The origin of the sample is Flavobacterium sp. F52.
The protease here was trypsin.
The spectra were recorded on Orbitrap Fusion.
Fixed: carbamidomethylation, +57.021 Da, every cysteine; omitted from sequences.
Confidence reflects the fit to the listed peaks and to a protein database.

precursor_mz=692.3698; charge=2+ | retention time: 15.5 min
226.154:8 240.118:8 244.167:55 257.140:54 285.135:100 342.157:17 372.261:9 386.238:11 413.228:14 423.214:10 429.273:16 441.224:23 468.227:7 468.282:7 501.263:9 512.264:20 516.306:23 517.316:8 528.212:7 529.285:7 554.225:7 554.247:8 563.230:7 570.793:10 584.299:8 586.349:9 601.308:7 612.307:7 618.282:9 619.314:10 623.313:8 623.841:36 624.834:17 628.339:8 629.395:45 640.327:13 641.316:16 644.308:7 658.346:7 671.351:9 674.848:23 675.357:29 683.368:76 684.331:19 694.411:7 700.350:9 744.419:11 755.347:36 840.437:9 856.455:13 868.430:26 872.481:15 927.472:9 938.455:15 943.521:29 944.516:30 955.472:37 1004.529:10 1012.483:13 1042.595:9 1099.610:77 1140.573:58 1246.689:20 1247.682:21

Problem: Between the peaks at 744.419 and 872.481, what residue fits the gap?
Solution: Here the gap is 128.062, a match for glutamine (Q) with its residue mass of 128.059.

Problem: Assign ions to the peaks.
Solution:
* 226.15 = y2-H2O
* 244.17 = y2
* 257.14 = a2
* 285.14 = b2
* 342.16 = b3
* 372.26 = y3
* 386.24 = internal LSGK
* 413.23 = a4
* 423.21 = b4-H2O
* 441.22 = b4
* 512.26 = b5
* 516.31 = y5
* 570.79 = b11²⁺
* 619.31 = b12²⁺
* 623.84 = y12²⁺
* 629.40 = y6
* 640.33 = b6
* 683.37 = precursor-H2O²⁺
* 744.42 = y7
* 755.35 = b7
* 840.44 = a8
* 868.43 = b8
* 872.48 = y8
* 927.47 = a9
* 938.46 = b9-NH3
* 943.52 = y9
* 944.52 = y9 M+1
* 955.47 = b9
* 1012.48 = b10
* 1042.60 = y10
* 1099.61 = y11
* 1140.57 = b11
* 1246.69 = y12
* 1247.68 = y12 M+1

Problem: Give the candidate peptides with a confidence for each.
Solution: HFGVAQDLSGKPK (0.99)

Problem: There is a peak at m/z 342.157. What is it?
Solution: At m/z 342.157: b3, corresponding to the first 3 residues (HFG), charge 1+.

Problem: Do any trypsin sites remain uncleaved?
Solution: No missed sites.

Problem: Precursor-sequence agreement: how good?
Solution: Taking 692.3726 as the calculated m/z, the error equals -4.0 ppm.